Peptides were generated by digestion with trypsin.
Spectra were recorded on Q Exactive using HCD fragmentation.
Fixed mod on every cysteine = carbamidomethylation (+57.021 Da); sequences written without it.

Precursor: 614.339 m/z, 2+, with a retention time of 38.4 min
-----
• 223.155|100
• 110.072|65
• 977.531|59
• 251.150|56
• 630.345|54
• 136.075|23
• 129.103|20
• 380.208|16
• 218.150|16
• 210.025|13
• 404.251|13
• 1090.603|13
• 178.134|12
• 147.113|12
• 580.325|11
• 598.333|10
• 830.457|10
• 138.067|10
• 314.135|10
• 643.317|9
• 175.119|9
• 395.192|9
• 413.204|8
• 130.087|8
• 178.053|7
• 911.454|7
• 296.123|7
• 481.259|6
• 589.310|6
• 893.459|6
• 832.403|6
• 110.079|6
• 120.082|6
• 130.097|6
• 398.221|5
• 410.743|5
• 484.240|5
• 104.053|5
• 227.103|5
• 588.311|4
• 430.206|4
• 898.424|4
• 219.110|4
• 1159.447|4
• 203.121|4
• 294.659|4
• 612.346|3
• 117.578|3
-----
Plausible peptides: {"HIFTVPESVAK": "99%"}
Modifications: none
Calculated mass: 1226.6659 Da
Matched intensity: 77%
Bonds covered: 8 of 10
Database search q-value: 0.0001
Observed mass: 1226.663 Da
Ions assigned: y(1) 147.113, y(2) 218.150, y(4) 404.251, y(6) 630.345, y(8) 830.457, y(9) 977.531, y(10) 1090.603, b(2) 251.150, b(3) 398.221, b(5) 598.333, b(8) 911.454, y(1)-H2O 129.103, y(1)-NH3 130.087, y(6)-H2O 612.346, b(3)-H2O 380.208, b(4)-H2O 481.259, b(5)-H2O 580.325, b(8)-H2O 893.459, a(2) 223.155, int PE 227.103, int PES-H2O 296.123, int PES 314.135, int VPES 413.204, int PESVA 484.240, immonium H 110.072, immonium F 120.082